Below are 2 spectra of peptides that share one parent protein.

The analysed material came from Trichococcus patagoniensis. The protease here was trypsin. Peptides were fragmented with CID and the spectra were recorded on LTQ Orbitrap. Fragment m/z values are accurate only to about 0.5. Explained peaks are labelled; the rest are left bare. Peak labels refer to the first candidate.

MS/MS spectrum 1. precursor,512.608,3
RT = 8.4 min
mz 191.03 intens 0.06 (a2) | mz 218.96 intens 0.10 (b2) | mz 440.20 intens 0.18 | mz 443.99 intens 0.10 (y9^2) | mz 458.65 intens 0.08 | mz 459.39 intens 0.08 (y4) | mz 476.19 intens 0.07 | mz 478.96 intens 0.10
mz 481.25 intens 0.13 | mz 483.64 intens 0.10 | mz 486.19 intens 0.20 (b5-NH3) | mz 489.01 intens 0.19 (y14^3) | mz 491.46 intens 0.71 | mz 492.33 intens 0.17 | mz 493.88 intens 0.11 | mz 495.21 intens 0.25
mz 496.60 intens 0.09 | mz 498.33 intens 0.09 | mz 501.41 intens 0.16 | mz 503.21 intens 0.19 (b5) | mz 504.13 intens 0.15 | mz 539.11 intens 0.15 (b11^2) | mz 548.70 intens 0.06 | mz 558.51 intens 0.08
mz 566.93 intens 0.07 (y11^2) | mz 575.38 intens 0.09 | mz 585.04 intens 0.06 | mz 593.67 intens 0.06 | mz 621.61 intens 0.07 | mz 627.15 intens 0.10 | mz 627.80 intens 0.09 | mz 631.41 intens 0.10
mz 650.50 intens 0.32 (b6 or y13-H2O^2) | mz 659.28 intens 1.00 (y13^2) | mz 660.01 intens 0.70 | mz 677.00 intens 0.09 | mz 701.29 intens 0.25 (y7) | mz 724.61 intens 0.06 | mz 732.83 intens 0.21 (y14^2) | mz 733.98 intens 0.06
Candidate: AFGKVM[+15.9949]GQGQGPSKK, probability 0.99

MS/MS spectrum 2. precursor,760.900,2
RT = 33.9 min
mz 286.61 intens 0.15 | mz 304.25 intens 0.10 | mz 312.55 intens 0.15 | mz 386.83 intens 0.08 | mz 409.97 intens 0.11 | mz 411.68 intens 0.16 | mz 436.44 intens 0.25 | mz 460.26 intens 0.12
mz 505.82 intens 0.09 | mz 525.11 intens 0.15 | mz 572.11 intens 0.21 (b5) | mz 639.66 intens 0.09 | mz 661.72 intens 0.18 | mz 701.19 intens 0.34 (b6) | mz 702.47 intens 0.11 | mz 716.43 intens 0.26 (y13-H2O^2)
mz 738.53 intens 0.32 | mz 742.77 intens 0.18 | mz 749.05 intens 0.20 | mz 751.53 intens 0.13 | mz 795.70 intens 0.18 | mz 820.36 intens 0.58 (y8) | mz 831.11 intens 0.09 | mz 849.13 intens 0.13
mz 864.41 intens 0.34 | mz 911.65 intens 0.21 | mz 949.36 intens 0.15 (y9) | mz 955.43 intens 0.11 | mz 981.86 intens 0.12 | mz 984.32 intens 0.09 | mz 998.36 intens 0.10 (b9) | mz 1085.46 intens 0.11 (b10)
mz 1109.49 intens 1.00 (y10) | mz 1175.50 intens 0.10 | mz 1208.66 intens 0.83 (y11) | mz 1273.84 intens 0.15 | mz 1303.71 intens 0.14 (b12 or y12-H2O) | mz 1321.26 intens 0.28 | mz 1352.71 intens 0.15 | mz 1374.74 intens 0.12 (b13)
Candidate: AQIVC[+57.0215]EPSLSAFAK, probability 0.99

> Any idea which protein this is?
Ribonuclease 3 (rnc, A0A2T5IAF0).

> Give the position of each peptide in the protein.
AQIVCEPSLSAFAK (79-92), AFGKVMGQGQGPSKK (199-213).

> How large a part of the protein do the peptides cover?
Covered residues: 29/229 (13%).